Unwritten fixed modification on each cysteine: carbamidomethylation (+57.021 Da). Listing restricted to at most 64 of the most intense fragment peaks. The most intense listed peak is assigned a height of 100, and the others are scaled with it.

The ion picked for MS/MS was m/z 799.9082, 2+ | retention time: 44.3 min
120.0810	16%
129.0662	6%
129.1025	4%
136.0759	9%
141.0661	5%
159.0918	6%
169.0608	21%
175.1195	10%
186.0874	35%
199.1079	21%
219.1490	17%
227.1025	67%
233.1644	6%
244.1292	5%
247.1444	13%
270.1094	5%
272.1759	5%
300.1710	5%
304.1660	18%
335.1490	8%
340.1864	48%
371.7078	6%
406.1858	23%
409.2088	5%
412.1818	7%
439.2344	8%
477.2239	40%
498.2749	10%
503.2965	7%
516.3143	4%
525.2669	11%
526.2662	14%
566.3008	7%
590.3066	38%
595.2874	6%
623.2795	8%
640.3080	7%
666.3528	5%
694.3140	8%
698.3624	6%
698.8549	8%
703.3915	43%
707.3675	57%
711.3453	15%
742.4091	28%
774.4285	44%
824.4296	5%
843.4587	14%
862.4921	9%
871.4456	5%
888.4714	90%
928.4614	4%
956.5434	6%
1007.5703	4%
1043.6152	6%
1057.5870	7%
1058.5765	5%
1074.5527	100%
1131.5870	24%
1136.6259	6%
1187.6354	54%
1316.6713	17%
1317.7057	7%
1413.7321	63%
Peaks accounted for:
- 159.0918: Imm-W
- 169.0608: b2-NH3
- 175.1195: y1
- 186.0874: b2
- 199.1079: internal PE-CO
- 227.1025: internal PE
- 272.1759: internal LW-CO
- 300.1710: internal LW
- 335.1490: y2
- 340.1864: internal PEL
- 406.1858: y3
- 412.1818: b4
- 477.2239: y4
- 525.2669: b5
- 526.2662: internal PELW
- 590.3066: y5
- 640.3080: internal PELWN
- 694.3140: b6-NH3
- 698.3624: y12-H2O(2+)
- 698.8549: y12-NH3(2+)
- 703.3915: y6
- 707.3675: y12(2+)
- 711.3453: b6
- 774.4285: y7
- 871.4456: y8-NH3
- 888.4714: y8
- 1074.5527: y9
- 1187.6354: y10
- 1316.6713: y11
- 1413.7321: y12
Top hit: GQPELWNALLAACR
Probability correct: 0.99
Other contenders: none
Monoisotopic mass: 1597.8035 Da
Matched intensity: 75%
From protein: tRNA endonuclease ANKZF1 (ANKZF1, Q9H8Y5)
Order not fixed by the main ion series: G1-Q2

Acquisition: The sample was taken from Homo sapiens. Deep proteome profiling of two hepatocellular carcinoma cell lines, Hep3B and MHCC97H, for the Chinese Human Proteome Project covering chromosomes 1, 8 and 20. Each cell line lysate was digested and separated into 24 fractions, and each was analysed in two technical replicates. The sample: run type: fraction series; strain: MHCC97H; material: cells; health: hepatocellular carcinoma; method: Q Exactive, data-dependent LC-MS/MS; fraction: fraction 16. Fragmentation: HCD.